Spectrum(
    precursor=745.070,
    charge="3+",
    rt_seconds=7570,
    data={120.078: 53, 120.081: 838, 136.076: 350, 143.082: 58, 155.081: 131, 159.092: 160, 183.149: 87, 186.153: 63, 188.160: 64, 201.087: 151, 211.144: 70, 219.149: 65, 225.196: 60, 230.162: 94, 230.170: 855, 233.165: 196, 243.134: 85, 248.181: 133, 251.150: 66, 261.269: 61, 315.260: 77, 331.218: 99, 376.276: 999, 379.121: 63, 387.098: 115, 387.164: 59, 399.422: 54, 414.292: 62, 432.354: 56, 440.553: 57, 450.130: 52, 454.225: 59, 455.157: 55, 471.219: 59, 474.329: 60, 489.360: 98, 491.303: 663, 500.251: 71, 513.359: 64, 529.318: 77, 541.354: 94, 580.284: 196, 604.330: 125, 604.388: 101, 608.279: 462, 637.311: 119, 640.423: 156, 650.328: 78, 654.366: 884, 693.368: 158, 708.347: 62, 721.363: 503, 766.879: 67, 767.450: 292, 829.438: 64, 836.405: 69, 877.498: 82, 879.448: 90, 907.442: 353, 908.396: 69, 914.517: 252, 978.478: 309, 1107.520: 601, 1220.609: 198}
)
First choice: AAEQAHLWAELVFLYDK(tmt), secure
PTMs: a TMT 6/10/11-plex tag on K17
Elemental formula: C103[13C]4H158N23[15N]O28
Calculated monoisotopic mass: 2232.1782 Da
Bonds covered: 13 of 16
Observed mass: 2232.188 Da
Explained peaks: {"y1": 376.276, "y3": 654.366, "intact tag": 230.170, "imm. F": 120.081, "y2": 491.303, "b10": 1107.520, "b7": 721.363, "b6": 608.279, "b8": 907.442, "imm. Y": 136.076, "b9": 978.478, "y4": 767.450, "y5": 914.517, "b11": 1220.609, "a6": 580.284, "imm. W": 159.092, "a7": 693.368, "internal AE": 201.087, "a8": 879.448, "internal EL": 243.134, "internal LWAE": 500.251, "internal HL": 251.150, "b8++": 454.225, "b5": 471.219, "internal WAE": 387.164, "b2": 143.082}

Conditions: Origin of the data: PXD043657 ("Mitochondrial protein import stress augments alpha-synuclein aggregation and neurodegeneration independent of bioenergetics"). The sample was sourced from Mus musculus. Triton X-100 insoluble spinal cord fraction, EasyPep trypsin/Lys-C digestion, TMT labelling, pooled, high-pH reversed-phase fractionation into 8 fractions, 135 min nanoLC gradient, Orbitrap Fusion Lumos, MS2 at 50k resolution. Sample conditions: material: spinal cord, Triton X-100 insoluble fraction; extract: 0.5% Triton X-100 insoluble fraction. Enzyme used for proteolysis: trypsin. Measured on Orbitrap Fusion Lumos.